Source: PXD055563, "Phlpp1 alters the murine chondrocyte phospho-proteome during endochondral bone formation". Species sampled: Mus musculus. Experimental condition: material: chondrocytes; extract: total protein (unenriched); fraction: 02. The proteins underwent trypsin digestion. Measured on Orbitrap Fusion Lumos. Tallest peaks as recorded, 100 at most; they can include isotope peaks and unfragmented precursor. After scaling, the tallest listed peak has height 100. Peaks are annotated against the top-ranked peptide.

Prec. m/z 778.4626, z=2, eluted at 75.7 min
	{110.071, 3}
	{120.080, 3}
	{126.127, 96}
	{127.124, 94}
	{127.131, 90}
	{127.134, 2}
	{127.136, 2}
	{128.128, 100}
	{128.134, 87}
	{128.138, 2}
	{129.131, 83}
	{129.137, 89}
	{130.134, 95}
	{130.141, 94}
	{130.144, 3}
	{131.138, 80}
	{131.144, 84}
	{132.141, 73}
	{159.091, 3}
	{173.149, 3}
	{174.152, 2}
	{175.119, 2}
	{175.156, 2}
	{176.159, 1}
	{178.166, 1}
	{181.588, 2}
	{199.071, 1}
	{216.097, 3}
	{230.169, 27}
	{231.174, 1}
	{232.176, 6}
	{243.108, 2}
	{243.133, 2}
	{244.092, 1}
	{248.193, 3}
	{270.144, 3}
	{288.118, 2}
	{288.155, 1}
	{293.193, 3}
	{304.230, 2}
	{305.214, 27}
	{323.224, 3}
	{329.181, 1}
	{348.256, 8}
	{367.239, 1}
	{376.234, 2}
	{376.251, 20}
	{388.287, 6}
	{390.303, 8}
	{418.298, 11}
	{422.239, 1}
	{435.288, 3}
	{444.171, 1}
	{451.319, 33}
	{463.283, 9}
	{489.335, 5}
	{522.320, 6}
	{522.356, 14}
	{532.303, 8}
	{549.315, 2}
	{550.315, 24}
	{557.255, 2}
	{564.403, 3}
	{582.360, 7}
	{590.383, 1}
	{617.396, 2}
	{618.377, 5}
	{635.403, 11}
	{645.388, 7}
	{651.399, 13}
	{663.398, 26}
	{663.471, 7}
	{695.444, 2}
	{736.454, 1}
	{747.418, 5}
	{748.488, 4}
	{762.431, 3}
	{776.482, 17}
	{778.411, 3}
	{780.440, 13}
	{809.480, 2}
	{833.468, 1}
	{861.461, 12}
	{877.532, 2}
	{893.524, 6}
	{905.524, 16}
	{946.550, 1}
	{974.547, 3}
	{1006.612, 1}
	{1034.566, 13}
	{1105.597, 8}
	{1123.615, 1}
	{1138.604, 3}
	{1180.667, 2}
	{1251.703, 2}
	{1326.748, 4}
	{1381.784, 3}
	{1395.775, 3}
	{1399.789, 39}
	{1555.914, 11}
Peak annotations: {"451.319": "y1", "522.356": "y2", "651.399": "y3", "780.440": "y4", "893.524": "y5", "1006.612": "y6", "1180.667": "y8", "376.251": "b1", "463.283": "b2", "550.315": "b3", "663.398": "b4", "776.482": "b5", "905.524": "b6", "1034.566": "b7", "1105.597": "b8", "762.431": "y4-H2O", "532.303": "b3-H2O", "645.388": "b4-H2O", "348.256": "a1", "435.288": "a2", "522.320": "a3", "635.403": "a4", "748.488": "a5", "877.532": "a6", "1555.914": "precursor", "243.133": "internal IE", "270.144": "internal SSL-H2O", "288.155": "internal SSL", "305.214": "cleaved tag", "126.127": "reporter ion", "127.124": "reporter ion", "127.131": "reporter ion", "127.134": "reporter ion", "127.136": "reporter ion", "128.128": "reporter ion", "128.134": "reporter ion", "128.138": "reporter ion", "129.131": "reporter ion", "129.137": "reporter ion", "130.134": "reporter ion", "130.141": "reporter ion", "130.144": "reporter ion", "131.138": "reporter ion", "131.144": "reporter ion", "132.141": "reporter ion"}
Candidate peptides:
#1 (tmtpro)-ASSLIEEAK(tmtpro) | 99%
Calculated mass: 1554.9114 Da; Precursor mass error: -0.5 ppm; Intensity explained: 86%; Neutral mass: 1554.911 Da; Residues the ladder does not order: none
Looks chimeric with: (tmtpro)-IAEENIMK(tmtpro), 2+, precursor 778.45. Ions: b2 489.335, y2 582.360, b3 618.377, y3 695.444, b4 747.418, y4 809.480, b5 861.461, b6 974.547, y7 1138.604